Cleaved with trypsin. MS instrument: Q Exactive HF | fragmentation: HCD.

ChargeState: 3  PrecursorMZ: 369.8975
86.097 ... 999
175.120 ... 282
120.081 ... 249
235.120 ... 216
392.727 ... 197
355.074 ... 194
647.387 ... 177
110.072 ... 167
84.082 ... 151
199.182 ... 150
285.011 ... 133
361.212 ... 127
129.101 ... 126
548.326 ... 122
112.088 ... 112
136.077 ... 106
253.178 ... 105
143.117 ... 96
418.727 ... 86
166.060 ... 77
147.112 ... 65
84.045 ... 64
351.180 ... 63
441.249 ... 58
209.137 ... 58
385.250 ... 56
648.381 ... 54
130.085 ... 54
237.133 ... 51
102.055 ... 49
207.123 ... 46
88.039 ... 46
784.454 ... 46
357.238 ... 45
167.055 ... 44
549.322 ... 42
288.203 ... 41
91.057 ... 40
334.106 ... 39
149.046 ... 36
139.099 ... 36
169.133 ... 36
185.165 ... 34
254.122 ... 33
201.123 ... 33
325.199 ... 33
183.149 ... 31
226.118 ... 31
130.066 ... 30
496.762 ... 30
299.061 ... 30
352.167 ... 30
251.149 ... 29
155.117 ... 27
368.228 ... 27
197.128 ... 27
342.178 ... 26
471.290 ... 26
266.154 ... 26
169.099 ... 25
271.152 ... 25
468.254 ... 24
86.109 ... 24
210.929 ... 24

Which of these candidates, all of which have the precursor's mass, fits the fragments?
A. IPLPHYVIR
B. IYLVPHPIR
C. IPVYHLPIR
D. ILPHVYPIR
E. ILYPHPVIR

D fits best. b and y ion matches: 4 for A, 3 for B, 3 for C, 8 for D and 3 for E.

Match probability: 0.99
Assigned peaks: 86.097 is L/I immonium, 110.072 is H immonium, 112.088 is R-NH3 immonium, 136.077 is Y immonium, 175.120 is y1, 199.182 is a2, 207.123 is int(PH-CO), 235.120 is int(PH), 237.133 is int(HV), 266.154 is y4-NH3²⁺, 288.203 is y2, 368.228 is y3-NH3, 385.250 is y3, 392.727 is y6²⁺, 441.249 is y7²⁺, 548.326 is y4, 647.387 is y5, 784.454 is y6